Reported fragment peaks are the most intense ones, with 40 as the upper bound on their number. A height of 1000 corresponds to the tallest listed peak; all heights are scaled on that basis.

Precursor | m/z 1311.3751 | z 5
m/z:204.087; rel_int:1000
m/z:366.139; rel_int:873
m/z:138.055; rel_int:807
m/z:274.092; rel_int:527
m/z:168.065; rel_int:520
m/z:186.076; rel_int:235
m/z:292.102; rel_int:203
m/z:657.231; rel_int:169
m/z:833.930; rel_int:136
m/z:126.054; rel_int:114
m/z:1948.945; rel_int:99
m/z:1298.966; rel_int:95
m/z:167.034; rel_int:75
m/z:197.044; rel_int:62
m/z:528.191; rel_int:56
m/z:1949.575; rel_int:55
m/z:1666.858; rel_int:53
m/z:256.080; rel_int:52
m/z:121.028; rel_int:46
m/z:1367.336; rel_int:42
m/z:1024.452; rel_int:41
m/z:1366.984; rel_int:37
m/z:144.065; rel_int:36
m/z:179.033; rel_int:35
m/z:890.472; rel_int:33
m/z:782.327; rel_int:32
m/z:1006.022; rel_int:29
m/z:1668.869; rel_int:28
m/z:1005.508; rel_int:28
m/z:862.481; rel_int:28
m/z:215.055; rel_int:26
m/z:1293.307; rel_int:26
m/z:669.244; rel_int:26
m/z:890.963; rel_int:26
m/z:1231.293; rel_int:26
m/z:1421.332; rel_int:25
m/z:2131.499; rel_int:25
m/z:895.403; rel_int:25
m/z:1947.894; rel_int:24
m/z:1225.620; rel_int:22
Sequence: ADTHDEILEGLNFN[+2861.0001]LTEIPEAQIHEGFQELLR
Confidence: probable, 90%
Modifications: an N-glycan of composition HexNAc5Hex6NeuAc3 on N14
Mass error: +3.4 ppm
Intensity explained: 85%
Backbone bonds with an ion: 8 of 31
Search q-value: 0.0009
Species: Homo sapiens
Precursor neutral mass: 6551.839 Da
Residues whose order the peaks leave open: A1-E6, G10-L15, T16-E17, P19-E25, G26-R32
Annotation: ox HexNAc fragment = 138.055, ox HexNAc fragment = 144.065, ox HexNAc-2H2O = 168.065, ox HexNAc-H2O = 186.076, ox HexNAc = 204.087, ox NeuAc-H2O = 274.092, ox NeuAc = 292.102, ox HexHexNAc = 366.139, ox Hex2HexNAc = 528.191, ox HexHexNAcNeuAc = 657.231, b6 = 669.244, b7 = 782.327, y14++ = 833.930, y7 = 862.481, y15++ = 890.472, b8 = 895.403, y17++ = 1005.508, b9 = 1024.452, Y0+++ = 1231.293, Y1+++ = 1298.966, y14 = 1666.858

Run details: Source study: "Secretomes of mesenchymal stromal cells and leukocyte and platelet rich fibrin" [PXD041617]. The sample analysed here came from Homo sapiens. The study compares the secreted proteome of human bone marrow mesenchymal stromal cells with that of leukocyte- and platelet-rich fibrin, an established growth-factor therapy, in the context of wound healing and regeneration. Conditioned media from three donors per group were analysed by label-free quantitative proteomics, with an additional pooled sample per group. Conditions of this sample: material: L-PRF conditioned medium; extract: conditioned medium, 3 kDa ultrafiltration. Proteolysis: trypsin. Fragmentation by HCD; spectra measured on LTQ Orbitrap Elite.